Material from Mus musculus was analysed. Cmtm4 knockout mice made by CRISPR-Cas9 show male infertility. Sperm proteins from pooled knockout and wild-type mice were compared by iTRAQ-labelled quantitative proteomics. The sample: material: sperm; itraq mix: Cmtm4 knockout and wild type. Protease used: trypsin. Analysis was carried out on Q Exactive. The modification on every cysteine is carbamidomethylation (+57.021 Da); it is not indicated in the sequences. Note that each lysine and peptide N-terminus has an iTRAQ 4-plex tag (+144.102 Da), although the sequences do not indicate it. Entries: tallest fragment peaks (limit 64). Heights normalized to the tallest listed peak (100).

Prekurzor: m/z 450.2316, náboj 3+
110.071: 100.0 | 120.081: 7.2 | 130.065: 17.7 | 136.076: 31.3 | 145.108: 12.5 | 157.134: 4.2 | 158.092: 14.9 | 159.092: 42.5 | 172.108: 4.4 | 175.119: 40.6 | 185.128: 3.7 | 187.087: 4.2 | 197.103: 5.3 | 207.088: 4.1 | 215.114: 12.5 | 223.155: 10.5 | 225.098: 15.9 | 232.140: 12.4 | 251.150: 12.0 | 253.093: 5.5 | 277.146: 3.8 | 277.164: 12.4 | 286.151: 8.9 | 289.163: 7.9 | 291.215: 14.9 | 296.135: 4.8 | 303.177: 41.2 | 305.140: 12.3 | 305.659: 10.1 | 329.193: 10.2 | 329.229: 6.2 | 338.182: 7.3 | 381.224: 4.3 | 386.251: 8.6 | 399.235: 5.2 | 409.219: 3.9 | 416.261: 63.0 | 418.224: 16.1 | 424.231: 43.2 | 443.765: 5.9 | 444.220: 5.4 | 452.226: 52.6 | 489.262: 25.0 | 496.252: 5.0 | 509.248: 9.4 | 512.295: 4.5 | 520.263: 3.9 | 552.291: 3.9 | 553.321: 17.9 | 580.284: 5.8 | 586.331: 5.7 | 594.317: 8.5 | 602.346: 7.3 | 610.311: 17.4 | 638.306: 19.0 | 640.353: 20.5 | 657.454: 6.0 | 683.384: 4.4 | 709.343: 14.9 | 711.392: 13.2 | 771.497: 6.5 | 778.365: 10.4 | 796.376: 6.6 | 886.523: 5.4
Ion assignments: 110.071 [imm H] | 136.076 [imm Y] | 145.108 [whole tag] | 157.134 [internal LA-CO] | 158.092 [y1-NH3] | 159.092 [imm W] | 175.119 [y1] | 185.128 [internal LA] | 197.103 [internal SH-CO] | 207.088 [internal SH-H2O] | 215.114 [y2-NH3] | 223.155 [internal HL-CO] | 225.098 [internal SH] | 232.140 [b1] | 251.150 [internal HL] | 277.164 [y5²⁺] | 286.151 [y3-NH3] | 289.163 [b2] | 296.135 [internal ASH] | 303.177 [y3] | 338.182 [internal SHL] | 399.235 [y4-NH3] | 409.219 [internal ASHL] | 416.261 [y4] | 424.231 [a3] | 452.226 [b3] | 553.321 [y5] | 610.311 [a4] | 638.306 [b4] | 640.353 [y6] | 709.343 [b5] | 711.392 [y7] | 778.365 [b6-H2O] | 796.376 [b6]
Top candidate: SGYWASHLAGR
Certainty: 0.99
Other contenders: none found
Modified residues: only the fixed ones
Share of listed intensity explained: 74%
Backbone bonds with an ion: 9 of 10
Protein match: UDP-glucose:glycoprotein glucosyltransferase 1 (Uggt1, Q6P5E4)
Location: 1400-1410
Species: Mus musculus
Precursor neutral mass: 1347.673 Da